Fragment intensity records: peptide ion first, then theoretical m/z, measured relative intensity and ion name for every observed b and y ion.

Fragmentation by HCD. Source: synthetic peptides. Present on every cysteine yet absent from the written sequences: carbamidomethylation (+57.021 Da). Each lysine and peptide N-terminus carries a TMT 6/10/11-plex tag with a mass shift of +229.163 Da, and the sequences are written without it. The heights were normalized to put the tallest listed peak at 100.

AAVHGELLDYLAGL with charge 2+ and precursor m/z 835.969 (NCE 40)
1135.631 | 6 = b9
907.520 | 4 = b7
794.436 | 13 = b6
665.393 | 4 = b5
608.372 | 20 = b4
568.319 | 100 = b9++
510.806 | 11 = b8++
471.313 | 46 = b3
454.264 | 80 = b7++
372.244 | 19 = b2
301.207 | 4 = b1
189.123 | 4 = y2
132.102 | 4 = y1

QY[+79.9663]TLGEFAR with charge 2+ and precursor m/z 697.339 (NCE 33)
1219.560 | 22 = b8
1148.523 | 23 = b7
1036.450 | 17 = y8
1001.454 | 57 = b6
872.412 | 21 = b5
815.390 | 29 = b4
793.420 | 10 = y7
702.306 | 20 = b3
692.373 | 12 = y6
601.258 | 14 = b2
579.289 | 26 = y5
522.267 | 9 = y4
393.224 | 77 = y3
358.229 | 40 = b1
246.156 | 22 = y2
175.119 | 100 = y1

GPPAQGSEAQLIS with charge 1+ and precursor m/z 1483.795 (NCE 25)
1378.753 | 100 = b12
1265.669 | 70 = b11
1197.611 | 74 = y12
1152.585 | 48 = b10
1100.558 | 5 = y11
1024.526 | 35 = b9
953.489 | 41 = b8
824.446 | 14 = b7
737.414 | 10 = b6
680.393 | 39 = b5
552.334 | 15 = b4
481.297 | 2 = b3
384.244 | 6 = b2
287.192 | 5 = b1

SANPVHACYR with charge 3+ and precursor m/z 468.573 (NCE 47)
706.309 | 11 = y5
698.403 | 2 = b5
599.335 | 6 = b4
569.250 | 14 = y4
502.282 | 100 = b3
498.213 | 6 = y3
388.239 | 48 = b2
353.658 | 2 = y5++
338.182 | 5 = y2
317.202 | 21 = b1
175.119 | 26 = y1

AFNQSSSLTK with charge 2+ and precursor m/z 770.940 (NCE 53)
864.441 | 3 = b6
851.504 | 1 = y6
777.409 | 4 = b5
764.472 | 2 = y5
690.377 | 8 = b4
677.440 | 2 = y4
590.407 | 3 = y3
562.319 | 21 = b3
477.323 | 14 = y2
448.276 | 28 = b2
376.276 | 23 = y1
301.207 | 100 = b1

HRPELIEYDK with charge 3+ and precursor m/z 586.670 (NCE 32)
896.493 | 29 = y5
783.409 | 86 = y4
691.867 | 100 = b9++
654.366 | 100 = y3
634.353 | 29 = b8++
552.822 | 100 = b7++
491.303 | 57 = y2
488.301 | 29 = b6++
431.758 | 29 = b5++
376.276 | 100 = y1
375.216 | 43 = b4++

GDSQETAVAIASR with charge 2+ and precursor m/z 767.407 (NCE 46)
1132.596 | 27 = y11
1088.542 | 19 = b9
1045.564 | 12 = y10
1017.505 | 21 = b8
918.437 | 94 = b7
917.505 | 9 = y9
847.399 | 60 = b6
788.462 | 33 = y8
746.352 | 68 = b5
687.415 | 15 = y7
617.309 | 71 = b4
616.378 | 11 = y6
517.309 | 22 = y5
489.251 | 41 = b3
446.272 | 13 = y4
402.219 | 100 = b2
333.188 | 26 = y3
287.192 | 14 = b1
262.151 | 25 = y2
175.119 | 100 = y1

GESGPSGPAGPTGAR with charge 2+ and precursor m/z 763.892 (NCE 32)
1352.664 | 36 = b14
1281.627 | 10 = b13
1240.592 | 17 = y14
1224.606 | 18 = b12
1111.549 | 94 = y13
1026.505 | 69 = b10
1024.517 | 54 = y12
969.484 | 81 = b9
967.496 | 57 = y11
898.447 | 5 = b8
870.443 | 11 = y10
801.394 | 64 = b7
783.411 | 39 = y9
744.373 | 42 = b6
726.389 | 34 = y8
657.341 | 6 = b5
629.337 | 6 = y7
560.288 | 62 = b4
558.299 | 34 = y6
503.266 | 53 = b3
501.278 | 19 = y5
484.251 | 24 = y11++
416.234 | 100 = b2
404.225 | 2 = y4
303.178 | 13 = y3
287.192 | 26 = b1
246.156 | 4 = y2
175.119 | 54 = y1